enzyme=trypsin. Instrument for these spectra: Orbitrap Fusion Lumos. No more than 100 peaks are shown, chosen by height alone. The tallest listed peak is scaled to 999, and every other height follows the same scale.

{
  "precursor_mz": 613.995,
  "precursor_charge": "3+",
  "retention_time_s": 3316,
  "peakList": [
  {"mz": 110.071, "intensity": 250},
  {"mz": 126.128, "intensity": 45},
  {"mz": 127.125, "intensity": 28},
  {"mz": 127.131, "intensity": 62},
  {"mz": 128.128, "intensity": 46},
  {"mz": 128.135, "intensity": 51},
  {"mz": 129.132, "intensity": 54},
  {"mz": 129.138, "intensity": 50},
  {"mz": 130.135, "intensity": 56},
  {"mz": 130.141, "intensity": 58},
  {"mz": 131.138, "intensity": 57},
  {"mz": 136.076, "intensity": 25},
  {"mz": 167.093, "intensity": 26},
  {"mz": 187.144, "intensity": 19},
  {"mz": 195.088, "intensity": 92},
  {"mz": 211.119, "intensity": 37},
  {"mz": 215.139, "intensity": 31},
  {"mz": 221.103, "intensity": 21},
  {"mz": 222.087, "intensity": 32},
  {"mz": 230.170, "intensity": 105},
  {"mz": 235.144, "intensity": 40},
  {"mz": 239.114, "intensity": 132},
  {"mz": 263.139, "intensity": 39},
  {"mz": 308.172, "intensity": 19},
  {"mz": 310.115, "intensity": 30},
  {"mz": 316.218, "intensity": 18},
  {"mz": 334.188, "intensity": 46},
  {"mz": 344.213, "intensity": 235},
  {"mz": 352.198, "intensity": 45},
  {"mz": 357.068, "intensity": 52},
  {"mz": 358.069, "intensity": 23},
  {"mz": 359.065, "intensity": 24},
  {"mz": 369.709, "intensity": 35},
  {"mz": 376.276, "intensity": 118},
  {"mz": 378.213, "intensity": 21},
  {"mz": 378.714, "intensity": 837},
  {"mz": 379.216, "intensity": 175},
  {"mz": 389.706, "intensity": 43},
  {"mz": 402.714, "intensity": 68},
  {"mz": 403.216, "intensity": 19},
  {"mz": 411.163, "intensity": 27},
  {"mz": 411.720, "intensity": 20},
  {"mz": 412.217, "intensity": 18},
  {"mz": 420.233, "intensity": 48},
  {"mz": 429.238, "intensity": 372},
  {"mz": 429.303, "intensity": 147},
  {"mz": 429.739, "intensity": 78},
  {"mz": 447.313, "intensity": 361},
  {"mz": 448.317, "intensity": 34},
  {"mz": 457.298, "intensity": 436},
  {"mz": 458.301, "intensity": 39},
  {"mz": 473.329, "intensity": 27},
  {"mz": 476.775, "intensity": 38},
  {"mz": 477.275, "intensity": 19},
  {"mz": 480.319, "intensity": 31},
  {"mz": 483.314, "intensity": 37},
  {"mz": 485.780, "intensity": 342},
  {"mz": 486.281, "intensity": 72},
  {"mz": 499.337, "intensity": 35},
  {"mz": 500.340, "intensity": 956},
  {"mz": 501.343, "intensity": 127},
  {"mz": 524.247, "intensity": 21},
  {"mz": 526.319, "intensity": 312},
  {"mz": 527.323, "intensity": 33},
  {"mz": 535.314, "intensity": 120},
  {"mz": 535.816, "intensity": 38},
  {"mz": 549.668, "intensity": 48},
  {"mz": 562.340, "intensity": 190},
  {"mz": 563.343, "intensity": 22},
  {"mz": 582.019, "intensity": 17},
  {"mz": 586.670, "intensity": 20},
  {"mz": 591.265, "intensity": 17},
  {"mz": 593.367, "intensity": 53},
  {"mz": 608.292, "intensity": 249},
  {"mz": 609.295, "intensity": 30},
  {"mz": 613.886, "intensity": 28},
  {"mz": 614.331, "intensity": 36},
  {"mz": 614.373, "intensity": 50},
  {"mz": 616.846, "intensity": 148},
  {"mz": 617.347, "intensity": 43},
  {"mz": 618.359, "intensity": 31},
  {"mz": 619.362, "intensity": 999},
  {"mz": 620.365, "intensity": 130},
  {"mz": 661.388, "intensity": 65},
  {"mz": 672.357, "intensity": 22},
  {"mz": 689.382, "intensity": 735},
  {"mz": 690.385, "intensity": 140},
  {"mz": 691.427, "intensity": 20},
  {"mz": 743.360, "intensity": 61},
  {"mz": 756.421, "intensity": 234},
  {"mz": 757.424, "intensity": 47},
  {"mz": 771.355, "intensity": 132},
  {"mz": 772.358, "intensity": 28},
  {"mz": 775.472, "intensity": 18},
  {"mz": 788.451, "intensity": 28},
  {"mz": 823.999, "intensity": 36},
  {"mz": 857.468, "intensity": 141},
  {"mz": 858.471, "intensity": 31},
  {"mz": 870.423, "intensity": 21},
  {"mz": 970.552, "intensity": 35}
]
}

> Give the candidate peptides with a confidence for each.
[TMT6plex]-NIC[Trioxidation]YVITHGDAK[TMT6plex]
Confidence: high, 90%
Could also be: none

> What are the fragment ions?
376.276 y1 | 447.313 y2 | 562.340 y3 | 619.362 y4 | 756.421 y5 | 378.714 y5²⁺ | 857.468 y6 | 429.238 y6²⁺ | 970.552 y7 | 485.780 y7²⁺ | 535.314 y8²⁺ | 616.846 y9²⁺ | 344.213 b1 | 457.298 b2 | 608.292 b3 | 771.355 b4 | 870.423 b5 | 369.709 y5-H2O²⁺ | 420.233 y6-H2O²⁺ | 476.775 y7-H2O²⁺ | 591.265 b3-NH3 | 316.218 a1 | 429.303 a2 | 743.360 a4 | 167.093 HG-CO internal | 187.144 IT-CO internal | 195.088 HG internal | 211.119 TH-CO internal | 215.139 IT internal | 221.103 TH-H2O internal | 235.144 YV-CO internal | 239.114 TH internal | 263.139 YV internal | 310.115 HGD internal | 334.188 ITH-H2O internal | 352.198 ITH internal | 411.163 THGD internal | 477.275 YVIT internal | 110.071 Imm-H | 136.076 Imm-Y | 230.170 tag ion | 126.128 reporter | 127.125 reporter | 127.131 reporter | 128.128 reporter | 128.135 reporter | 129.132 reporter | 129.138 reporter | 130.135 reporter | 130.141 reporter | 131.138 reporter | 379.216 y5²⁺ M+1 | 429.739 y6²⁺ M+1 | 448.317 y2 M+1 | 458.301 b2 M+1 | 486.281 y7²⁺ M+1 | 535.816 y8²⁺ M+1 | 563.343 y3 M+1 | 609.295 b3 M+1 | 617.347 y9²⁺ M+1 | 620.365 y4 M+1 | 757.424 y5 M+1 | 772.358 b4 M+1 | 858.471 y6 M+1

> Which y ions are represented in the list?
y1, y2, y3, y4, y5, y6, y7, y8 and y9.

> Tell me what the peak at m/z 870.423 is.
For m/z 870.423, the assignment is b5: the first 5 residues (NICYV), charge 1+.

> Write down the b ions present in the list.
b1, b2, b3, b4 and b5.